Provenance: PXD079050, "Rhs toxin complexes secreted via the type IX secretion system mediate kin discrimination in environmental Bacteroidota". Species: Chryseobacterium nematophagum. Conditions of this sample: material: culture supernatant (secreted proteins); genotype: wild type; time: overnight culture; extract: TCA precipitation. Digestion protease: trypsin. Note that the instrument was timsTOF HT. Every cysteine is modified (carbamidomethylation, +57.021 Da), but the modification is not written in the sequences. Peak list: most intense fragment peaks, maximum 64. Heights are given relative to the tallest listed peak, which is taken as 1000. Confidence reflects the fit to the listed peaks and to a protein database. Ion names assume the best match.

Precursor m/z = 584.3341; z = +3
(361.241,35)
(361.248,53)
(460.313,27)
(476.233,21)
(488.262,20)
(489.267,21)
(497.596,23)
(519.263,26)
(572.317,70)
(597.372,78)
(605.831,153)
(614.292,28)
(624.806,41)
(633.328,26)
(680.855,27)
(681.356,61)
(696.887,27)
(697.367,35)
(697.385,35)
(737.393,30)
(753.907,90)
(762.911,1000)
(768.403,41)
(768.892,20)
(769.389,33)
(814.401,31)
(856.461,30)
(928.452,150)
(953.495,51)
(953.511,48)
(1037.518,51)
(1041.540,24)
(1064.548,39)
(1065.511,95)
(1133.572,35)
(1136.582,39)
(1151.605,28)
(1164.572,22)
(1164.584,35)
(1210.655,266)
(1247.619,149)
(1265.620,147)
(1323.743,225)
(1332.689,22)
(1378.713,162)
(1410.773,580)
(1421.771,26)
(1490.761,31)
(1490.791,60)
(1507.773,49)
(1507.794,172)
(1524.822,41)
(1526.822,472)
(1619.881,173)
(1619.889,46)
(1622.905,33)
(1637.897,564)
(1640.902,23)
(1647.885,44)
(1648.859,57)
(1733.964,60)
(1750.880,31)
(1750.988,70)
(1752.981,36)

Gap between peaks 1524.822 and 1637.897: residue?
That is a gap of 113.075, so it matches leucine or isoleucine (L/I) (residue mass 113.084).

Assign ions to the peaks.
| m/z | ion |
|---|---|
| 762.91 | y14++ |
| 1410.77 | y13 |
| 1637.90 | y15 |
| 1210.66 | y11 |
| 1323.74 | y12 |
| 1507.79 | y14-NH3 |
| 605.83 | y11++ |
| 753.91 | y14-H2O++ |
| 597.37 | y5 |
| 1750.99 | prec |
| 953.51 | y9 |
| 1619.89 | y15-H2O |
| 1524.82 | y14 |
| 697.39 | y13-H2O++ iso1 |
| 361.24 | y3 |
| 737.39 | b14-H2O++ |
| 856.46 | y8 |
| 460.31 | y4 |
| 696.89 | y13-H2O++ |

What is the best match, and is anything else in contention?
1) LLNSITRPGSDHVTLK [secure]

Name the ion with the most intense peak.
It is y14++ at m/z 762.911: the last 14 residues (NSITRPGSDHVTLK), charge 2+.

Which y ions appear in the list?
y3, y4, y5, y8, y9, y11, y12, y13, y14 and y15.

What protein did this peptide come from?
Serine endopeptidase (D1632_07805, A0A3M7LDB4), residues 46 to 61; the same sequence is also encoded elsewhere (other genes: 1).